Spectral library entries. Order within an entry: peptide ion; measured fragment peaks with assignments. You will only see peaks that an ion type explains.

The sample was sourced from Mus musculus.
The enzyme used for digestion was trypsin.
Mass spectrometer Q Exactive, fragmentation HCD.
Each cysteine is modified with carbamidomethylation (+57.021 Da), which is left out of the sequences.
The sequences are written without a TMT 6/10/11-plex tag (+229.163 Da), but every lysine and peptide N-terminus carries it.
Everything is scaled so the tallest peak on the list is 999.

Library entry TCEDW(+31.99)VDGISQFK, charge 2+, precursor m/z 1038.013
  {230.170, 999} whole tag
  {303.225, 71} a1
  {331.218, 146} b1
  {376.276, 366} y1
  {463.254, 28} a2
  {491.248, 79} b2
  {523.344, 197} y2
  {592.295, 59} a3
  {620.291, 103} b3
  {651.402, 54} y3
  {735.318, 234} b4
  {738.435, 205} y4
  {908.540, 241} y6
  {925.391, 53} a5
  {953.387, 128} b5
  {1023.572, 64} y7
  {1029.506, 38} precursor-NH3^2
  {1167.482, 164} b7
  {1224.507, 77} b8
  {1323.671, 35} y9-NH3
  {1337.584, 28} b9
Assignment confidence: fairly confident, 90%

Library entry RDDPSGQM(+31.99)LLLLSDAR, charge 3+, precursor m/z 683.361
  {112.087, 40} imm(R-NH3)
  {157.108, 27} y1-H2O
  {158.093, 95} y1-NH3
  {175.119, 236} y1
  {185.092, 28} int. PS
  {193.640, 90} b1^2
  {199.181, 66} int. LL-CO
  {227.176, 49} int. LL
  {229.130, 118} y2-NH3
  {230.170, 156} whole tag
  {246.156, 999} y2
  {249.127, 35} int. M(+31.99)L-CO
  {251.153, 315} b2^2
  {277.122, 27} int. M(+31.99)L
  {308.666, 979} b3^2
  {370.172, 33} int. PSGQ
  {386.273, 40} b1
  {448.215, 39} y4
  {484.273, 53} b2-NH3
  {493.249, 136} b7^2
  {501.299, 72} b2
  {533.202, 28} int. PSGQM(+31.99)
  {561.302, 87} y5
  {566.251, 26} b8-NH3^2
  {574.764, 296} b8^2
  {598.317, 33} b3-H2O
  {599.299, 112} b3-NH3
  {616.326, 361} b3
  {631.306, 137} b9^2
  {674.388, 118} y6
  {687.847, 113} b10^2
  {744.389, 30} b11^2
  {744.892, 31} b11^2+i
  {787.469, 96} y7
  {900.551, 26} y8
  {985.488, 26} b7
  {1432.745, 73} y13
Assignment confidence: fairly confident, 90%